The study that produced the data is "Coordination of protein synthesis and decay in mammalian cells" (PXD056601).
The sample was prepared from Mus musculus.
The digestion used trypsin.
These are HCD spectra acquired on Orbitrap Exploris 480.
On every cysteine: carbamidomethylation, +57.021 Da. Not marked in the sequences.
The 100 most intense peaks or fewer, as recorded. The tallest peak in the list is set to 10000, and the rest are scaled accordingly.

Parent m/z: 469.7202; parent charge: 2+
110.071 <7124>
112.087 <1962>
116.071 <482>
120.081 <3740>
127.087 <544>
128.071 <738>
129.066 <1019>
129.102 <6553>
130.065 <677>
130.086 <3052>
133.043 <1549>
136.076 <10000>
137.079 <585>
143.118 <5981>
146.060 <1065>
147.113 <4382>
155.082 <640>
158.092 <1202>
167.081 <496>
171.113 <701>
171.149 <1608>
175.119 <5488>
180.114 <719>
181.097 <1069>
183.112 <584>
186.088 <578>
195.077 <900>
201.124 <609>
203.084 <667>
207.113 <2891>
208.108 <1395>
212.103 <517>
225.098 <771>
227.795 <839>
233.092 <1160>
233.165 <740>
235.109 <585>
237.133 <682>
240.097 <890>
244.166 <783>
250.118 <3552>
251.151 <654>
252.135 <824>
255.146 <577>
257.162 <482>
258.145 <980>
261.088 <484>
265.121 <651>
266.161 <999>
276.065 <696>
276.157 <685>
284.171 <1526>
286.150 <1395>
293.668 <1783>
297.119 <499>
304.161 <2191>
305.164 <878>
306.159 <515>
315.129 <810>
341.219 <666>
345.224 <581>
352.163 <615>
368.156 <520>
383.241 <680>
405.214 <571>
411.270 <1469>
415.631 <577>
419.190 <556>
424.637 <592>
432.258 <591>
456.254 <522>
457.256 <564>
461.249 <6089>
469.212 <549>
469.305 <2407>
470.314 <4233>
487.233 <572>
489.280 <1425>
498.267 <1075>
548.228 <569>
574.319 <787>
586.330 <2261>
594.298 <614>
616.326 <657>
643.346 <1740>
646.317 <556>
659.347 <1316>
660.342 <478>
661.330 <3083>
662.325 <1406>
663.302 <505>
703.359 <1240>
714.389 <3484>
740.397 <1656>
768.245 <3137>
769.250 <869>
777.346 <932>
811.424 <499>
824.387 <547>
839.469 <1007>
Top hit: NYYDVHK
Probability: 99%
Alternative assignments: none found
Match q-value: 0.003
Precursor neutral mass: 937.426 Da
Peak annotations: 136.076 -> imm Y, 110.071 -> imm H, 129.102 -> y1-H2O, 147.113 -> y1, 250.118 -> a2, 661.330 -> y5, 130.086 -> y1-NH3, 284.171 -> y2, 498.267 -> y4, 266.161 -> y2-H2O, 383.241 -> y3, 352.163 -> internal DVH, 137.079 -> imm Y iso1, 824.387 -> y6, 261.088 -> b2-NH3
Another precursor seems to contribute: QPAGPGSGIR, charge 2, m/z 470.25; its peaks: 175.119 -> y1, 345.224 -> y3, 432.258 -> y4, 489.280 -> y5, 586.330 -> y6, 714.389 -> y8